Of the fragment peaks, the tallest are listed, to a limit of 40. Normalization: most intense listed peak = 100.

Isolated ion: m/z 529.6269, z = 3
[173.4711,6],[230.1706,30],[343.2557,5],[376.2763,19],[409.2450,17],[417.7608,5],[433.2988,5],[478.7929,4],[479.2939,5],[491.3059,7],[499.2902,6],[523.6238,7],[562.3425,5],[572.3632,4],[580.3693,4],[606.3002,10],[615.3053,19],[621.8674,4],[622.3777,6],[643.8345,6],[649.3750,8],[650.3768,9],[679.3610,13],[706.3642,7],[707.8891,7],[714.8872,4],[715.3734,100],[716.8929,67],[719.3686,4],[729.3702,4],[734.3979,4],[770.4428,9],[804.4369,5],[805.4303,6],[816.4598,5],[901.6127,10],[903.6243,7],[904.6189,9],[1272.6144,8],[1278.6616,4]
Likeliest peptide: no confident match
Neutral mass: 1585.859 Da

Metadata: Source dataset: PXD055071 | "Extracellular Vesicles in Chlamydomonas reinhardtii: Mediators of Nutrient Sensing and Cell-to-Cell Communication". The sample was sourced from Chlamydomonas reinhardtii. Sample details: material: extracellular vesicles from culture medium. Proteins were digested with trypsin. Which instrument and fragmentation? Orbitrap Fusion and HCD.